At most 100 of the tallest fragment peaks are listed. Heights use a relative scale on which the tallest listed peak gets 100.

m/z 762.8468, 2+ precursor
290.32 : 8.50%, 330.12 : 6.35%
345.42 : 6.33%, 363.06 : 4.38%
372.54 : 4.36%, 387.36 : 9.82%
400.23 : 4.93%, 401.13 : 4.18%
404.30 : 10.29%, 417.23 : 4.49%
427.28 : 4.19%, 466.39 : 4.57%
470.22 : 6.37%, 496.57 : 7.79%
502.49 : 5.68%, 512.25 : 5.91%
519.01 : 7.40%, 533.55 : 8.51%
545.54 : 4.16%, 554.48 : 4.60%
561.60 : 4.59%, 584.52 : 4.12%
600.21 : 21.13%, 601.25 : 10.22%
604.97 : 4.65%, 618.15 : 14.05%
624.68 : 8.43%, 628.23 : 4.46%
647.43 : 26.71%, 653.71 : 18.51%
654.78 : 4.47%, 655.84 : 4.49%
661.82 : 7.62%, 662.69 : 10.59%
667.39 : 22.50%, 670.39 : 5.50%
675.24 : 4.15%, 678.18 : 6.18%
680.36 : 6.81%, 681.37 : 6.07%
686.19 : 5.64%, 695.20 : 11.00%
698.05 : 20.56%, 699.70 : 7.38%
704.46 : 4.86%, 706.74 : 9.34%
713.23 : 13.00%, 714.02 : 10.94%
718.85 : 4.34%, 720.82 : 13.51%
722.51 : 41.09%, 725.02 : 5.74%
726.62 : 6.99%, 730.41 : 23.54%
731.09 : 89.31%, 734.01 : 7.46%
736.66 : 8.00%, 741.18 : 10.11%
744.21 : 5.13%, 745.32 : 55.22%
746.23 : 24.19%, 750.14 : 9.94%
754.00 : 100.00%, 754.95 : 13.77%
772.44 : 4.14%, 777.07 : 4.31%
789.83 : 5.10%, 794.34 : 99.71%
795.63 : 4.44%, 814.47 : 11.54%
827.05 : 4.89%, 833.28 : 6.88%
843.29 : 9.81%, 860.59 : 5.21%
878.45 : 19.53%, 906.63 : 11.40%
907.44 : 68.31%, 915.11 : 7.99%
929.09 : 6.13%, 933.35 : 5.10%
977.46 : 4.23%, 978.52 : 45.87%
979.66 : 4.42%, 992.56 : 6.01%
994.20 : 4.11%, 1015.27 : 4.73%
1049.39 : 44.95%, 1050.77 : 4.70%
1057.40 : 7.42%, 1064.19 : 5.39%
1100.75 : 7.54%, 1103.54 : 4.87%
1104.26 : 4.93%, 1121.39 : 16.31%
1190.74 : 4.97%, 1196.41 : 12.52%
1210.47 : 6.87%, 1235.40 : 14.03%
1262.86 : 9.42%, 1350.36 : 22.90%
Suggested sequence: LSQM(ox)AAIM(ox)NENDR [0.99]
Mods: oxidation on M4 and oxidation on M8 | Formula: C59H101N19O24S2 | Calculated monoisotopic mass: 1523.6708 Da | Error: +5.4 ppm | Bond coverage: 11 of 12 | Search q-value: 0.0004 | Neutral mass: 1523.679 Da | Stretches of unproven order: L1-S2
What each peak is: 404.30 [y3]; 647.43 [y5]; 794.34 [y6]; 907.44 [y7]; 978.52 [y8]; 1049.39 [y9]; 1196.41 [y10]; 662.69 [y11²⁺]; 618.15 [b6]; 731.09 [b7]; 878.45 [b8]; 992.56 [b9]; 1121.39 [b10]; 1235.40 [b11]; 1350.36 [b12]; 600.21 [b6-H2O]; 713.23 [b7-H2O]; 1103.54 [b10-H2O]; 754.00 [prec-H2O²⁺]; 979.66 [y8 isotope]

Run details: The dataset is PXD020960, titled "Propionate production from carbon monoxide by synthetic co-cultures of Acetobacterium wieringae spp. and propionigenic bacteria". The study's record names Acetobacterium wieringae and Anaerotignum neopropionicum DSM 3847. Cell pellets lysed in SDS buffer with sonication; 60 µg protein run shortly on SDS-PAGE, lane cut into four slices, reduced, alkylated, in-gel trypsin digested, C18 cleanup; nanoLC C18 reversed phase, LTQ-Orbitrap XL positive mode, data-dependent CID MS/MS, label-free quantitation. Protein cleavage by trypsin. The fragments were produced by CID. Expect fragment mass errors of up to 0.5 m/z.